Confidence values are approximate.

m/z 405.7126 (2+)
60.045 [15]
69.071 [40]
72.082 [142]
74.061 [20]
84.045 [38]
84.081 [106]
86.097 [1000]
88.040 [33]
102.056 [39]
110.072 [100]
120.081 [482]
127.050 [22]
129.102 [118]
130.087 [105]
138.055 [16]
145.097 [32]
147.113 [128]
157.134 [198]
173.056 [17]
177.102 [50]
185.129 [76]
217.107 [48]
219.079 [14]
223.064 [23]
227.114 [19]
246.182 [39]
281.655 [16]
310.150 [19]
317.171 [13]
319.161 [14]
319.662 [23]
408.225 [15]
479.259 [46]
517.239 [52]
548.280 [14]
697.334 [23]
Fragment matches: 147.113 (y1) | 408.225 (y3) | 479.259 (y4) | 697.334 (y6) | 185.129 (b2) | 517.239 (b5) | 129.102 (y1-H2O) | 130.087 (y1-NH3) | 157.134 (a2) | 219.079 (int AM[Oxidation]) | 84.081 (Imm-K-NH3) | 86.097 (Imm-L/I) | 120.081 (Imm-F)
Sequence: IAM[Oxidation]ANFK (0.99)
Error: +0.1 ppm; Matched intensity: 75%; Cleavages seen: 6 of 6; Species: Helicobacter pylori; Neutral mass: 809.411 Da; Stretches of unproven order: none

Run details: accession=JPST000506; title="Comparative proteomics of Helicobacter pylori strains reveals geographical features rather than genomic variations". Experimental condition: organism: Helicobacter pylori. The protease here was trypsin.